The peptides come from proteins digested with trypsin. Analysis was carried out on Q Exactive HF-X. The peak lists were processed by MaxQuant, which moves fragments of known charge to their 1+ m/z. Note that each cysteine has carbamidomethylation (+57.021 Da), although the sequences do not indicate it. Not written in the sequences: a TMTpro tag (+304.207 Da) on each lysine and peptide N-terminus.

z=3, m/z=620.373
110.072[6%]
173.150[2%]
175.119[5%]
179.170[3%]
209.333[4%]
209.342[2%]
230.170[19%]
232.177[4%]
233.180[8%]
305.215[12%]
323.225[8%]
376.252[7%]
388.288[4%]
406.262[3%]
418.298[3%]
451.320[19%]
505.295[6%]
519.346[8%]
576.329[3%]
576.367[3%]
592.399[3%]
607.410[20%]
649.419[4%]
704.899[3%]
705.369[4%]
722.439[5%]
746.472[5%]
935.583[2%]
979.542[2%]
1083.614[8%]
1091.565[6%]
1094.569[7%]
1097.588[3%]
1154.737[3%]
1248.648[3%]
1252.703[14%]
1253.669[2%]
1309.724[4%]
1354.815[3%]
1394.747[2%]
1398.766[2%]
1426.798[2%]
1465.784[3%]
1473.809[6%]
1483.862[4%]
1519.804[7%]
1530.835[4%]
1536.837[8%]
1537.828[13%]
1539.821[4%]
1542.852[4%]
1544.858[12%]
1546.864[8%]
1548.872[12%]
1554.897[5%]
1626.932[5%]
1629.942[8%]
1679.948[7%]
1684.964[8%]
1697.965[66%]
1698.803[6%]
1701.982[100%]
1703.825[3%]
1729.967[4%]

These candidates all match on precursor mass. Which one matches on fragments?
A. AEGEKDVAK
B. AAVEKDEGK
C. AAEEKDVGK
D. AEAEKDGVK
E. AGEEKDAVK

It is D, AEAEKDGVK. Matched b and y ions: 6 for A, 4 for B, 10 for C, 13 for D and 5 for E.

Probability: 0.99
Explained peaks: 305.215 [cleaved tag], 376.252 [b1], 451.320 [y1], 505.295 [b2], 576.329 [b3], 607.410 [y3], 704.899 [b8++], 705.369 [b4], 722.439 [y4], 1154.737 [y5], 1252.703 [b6], 1309.724 [b7], 1354.815 [y7], 1483.862 [y8]